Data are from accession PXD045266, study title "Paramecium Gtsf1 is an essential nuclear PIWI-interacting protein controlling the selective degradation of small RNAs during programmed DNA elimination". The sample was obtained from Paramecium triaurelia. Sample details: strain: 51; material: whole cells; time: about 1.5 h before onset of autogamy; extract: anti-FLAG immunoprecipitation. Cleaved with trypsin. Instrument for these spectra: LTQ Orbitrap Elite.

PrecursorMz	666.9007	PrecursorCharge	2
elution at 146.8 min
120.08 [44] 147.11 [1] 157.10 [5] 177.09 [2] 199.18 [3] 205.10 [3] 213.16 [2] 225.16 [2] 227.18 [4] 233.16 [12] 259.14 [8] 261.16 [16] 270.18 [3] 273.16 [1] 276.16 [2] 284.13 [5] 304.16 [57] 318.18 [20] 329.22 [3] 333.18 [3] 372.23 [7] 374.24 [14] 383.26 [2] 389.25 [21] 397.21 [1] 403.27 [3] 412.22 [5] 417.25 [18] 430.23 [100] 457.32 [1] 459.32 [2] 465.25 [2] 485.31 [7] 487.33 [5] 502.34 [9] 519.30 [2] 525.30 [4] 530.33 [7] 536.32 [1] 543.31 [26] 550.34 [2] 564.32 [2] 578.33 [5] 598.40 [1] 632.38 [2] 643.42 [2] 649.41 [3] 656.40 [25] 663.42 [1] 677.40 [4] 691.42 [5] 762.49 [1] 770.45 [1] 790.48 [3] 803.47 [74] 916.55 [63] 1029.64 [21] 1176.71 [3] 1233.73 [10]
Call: VGFLLFLLPGQ[Deamidated]K
P(correct): 99%
Cleavages seen: 11 of 11
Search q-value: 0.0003
Precursor neutral mass: 1331.787 Da
Assignments: immonium F = 120.08; y1 = 147.11; b2 = 157.10; int LL-CO = 199.18; int GF = 205.10; int LL = 227.18; int FL-CO = 233.16; int FL = 261.16; y2 = 276.16; b3 = 304.16; int GFL = 318.18; y3 = 333.18; int FLL = 374.24; a4 = 389.25; int LPGQ[Deamidated] = 397.21; y4-H2O = 412.22; b4 = 417.25; y4 = 430.23; int LLFL = 487.33; a5 = 502.34; b5 = 530.33; y5 = 543.31; a6 = 649.41; y6 = 656.40; b6 = 677.40; a7 = 762.49; b7 = 790.48; y7 = 803.47; y8 = 916.55; y9 = 1029.64; y10 = 1176.71; y11 = 1233.73